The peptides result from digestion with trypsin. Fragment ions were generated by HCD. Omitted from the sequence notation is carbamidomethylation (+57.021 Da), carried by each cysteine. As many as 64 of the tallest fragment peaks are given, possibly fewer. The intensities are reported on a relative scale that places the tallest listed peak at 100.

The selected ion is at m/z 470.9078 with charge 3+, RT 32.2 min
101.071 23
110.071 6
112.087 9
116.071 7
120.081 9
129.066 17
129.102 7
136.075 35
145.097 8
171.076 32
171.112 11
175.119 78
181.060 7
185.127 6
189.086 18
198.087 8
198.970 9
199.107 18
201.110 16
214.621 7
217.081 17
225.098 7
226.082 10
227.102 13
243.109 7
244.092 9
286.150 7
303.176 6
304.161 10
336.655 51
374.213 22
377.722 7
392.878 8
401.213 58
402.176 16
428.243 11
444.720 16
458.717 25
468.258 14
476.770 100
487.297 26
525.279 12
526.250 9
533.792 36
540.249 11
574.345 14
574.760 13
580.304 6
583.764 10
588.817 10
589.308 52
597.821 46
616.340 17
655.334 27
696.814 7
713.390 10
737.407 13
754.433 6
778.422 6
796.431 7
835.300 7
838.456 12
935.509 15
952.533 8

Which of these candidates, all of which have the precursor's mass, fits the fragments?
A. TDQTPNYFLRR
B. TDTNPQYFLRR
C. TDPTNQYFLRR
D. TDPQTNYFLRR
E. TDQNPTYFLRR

Answer: E

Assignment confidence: confident, 99%
Explained peaks:
101.071,Q immonium
112.087,R-NH3 immonium
120.081,F immonium
136.075,Y immonium
171.112,PT-CO internal
175.119,y1
189.086,a2
199.107,PT internal
217.081,b2
243.109,QN internal
244.092,DQ internal
377.722,y5^2+
428.243,y6^2+
468.258,y7-NH3^2+
476.770,y7^2+
525.279,y8-NH3^2+
533.792,y8^2+
574.345,y4-NH3
588.817,y9-H2O^2+
589.308,y9-NH3^2+
597.821,y9^2+
655.334,y10^2+
737.407,y5-NH3
754.433,y5
778.422,PTYFLR internal
838.456,y6-NH3
935.509,y7-NH3
952.533,y7